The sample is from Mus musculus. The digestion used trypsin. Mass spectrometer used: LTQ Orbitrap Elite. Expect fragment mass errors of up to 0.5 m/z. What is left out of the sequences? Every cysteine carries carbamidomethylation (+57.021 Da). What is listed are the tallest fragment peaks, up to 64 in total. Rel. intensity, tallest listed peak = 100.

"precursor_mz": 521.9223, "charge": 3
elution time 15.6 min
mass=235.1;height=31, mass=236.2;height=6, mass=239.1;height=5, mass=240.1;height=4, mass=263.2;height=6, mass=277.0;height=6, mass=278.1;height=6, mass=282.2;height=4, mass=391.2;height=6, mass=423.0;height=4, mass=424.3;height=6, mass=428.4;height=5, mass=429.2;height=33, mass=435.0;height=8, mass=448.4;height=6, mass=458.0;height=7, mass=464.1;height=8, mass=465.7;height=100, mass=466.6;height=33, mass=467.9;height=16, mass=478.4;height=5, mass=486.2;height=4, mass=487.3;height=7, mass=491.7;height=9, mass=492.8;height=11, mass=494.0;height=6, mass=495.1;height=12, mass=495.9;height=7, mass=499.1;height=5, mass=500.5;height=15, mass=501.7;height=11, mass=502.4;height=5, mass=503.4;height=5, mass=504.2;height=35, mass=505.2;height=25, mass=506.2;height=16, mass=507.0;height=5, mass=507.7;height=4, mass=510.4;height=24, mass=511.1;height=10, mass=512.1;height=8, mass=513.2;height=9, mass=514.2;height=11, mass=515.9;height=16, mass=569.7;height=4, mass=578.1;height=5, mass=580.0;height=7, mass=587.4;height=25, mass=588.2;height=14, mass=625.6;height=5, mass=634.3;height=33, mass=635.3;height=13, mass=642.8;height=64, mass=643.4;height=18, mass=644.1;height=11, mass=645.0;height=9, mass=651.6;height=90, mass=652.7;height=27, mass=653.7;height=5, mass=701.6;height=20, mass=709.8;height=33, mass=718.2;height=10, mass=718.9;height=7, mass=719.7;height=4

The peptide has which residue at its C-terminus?
The residue is lysine (K).

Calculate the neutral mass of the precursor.
Taking the proton mass 1.00728 off the m/z and then multiplying by 3 gives 1562.745 Da.

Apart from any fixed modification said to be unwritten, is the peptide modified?
Nope.

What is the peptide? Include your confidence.
1. YVQKDGRHCCLK, 0.98

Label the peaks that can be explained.
- 235.1: a2
- 263.2: b2
- 391.2: b3
- 424.3: b7(2+)
- 465.7: y7(2+)
- 492.8: b8(2+)
- 587.4: y9(2+)
- 634.3: b5
- 635.3: b5 iso1
- 651.6: y10(2+)
- 709.8: b11(2+)

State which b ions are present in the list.
b2, b3, b5, b7, b8 and b11.

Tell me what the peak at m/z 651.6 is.
Assignment for m/z 651.6: y10(2+), i.e. the last 10 residues (QKDGRHCCLK), charge 2+.

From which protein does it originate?
Four and a half LIM domains protein 1 (Fhl1, P97447), residues 19 to 30.

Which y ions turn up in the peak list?
y7, y9 and y10.